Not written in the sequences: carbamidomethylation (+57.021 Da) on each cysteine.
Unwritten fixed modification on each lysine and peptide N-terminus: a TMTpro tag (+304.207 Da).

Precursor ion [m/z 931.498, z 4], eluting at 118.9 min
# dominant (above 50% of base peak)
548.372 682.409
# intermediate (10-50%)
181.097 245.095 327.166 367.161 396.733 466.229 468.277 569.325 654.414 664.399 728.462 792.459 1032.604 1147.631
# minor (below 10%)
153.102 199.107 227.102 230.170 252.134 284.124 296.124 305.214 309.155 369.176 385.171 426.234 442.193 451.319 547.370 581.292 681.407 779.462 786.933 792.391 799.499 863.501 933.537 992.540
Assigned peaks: 451.319 is y1 +K; 548.372 is y2 +P; 792.459 is y4 +PM[+15.9949]; 396.733 is y4²⁺; 863.501 is y5 +A; 992.540 is y6 +E; 468.277 is b1 +Y; 569.325 is b2 +T; 682.409 is b3 +L; 779.462 is b4 +P; 933.537 is b6 +PG; 1032.604 is b7 +V; 1147.631 is b8 +D; 728.462 is y4-CH4SO; 799.499 is y5-CH4SO; 664.399 is b3-H2O; 654.414 is a3; 181.097 is PT-H2O internal; 199.107 is PT internal; 227.102 is PE internal; 245.095 is PM[+15.9949] internal; 252.134 is PPG internal; 284.124 is PEG internal; 309.155 is PTQ-H2O internal; 327.166 is PTQ internal; 369.176 is PGVD internal; 385.171 is PEGT internal; 426.234 is PTQV internal; 442.193 is DPTQ internal; 466.229 is PPGVD internal; 305.214 is cleaved tag
Best hit: YTLPPGVDPTQVSSSLSPEGTLTVEAPM[+15.9949]PK (good)
PTMs: oxidation on M28 | Calculated mass: 3721.9621 Da | Backbone bonds with an ion: 12 of 29 | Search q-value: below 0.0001 | Protein's organism: Homo sapiens | Residues whose order the peaks leave open: P5-G6, P9-V24, P27-M28

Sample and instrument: Taxon: Homo sapiens. Proteins were subjected to digestion with trypsin. Instrument used: Orbitrap Exploris 480. Fragmentation used: HCD.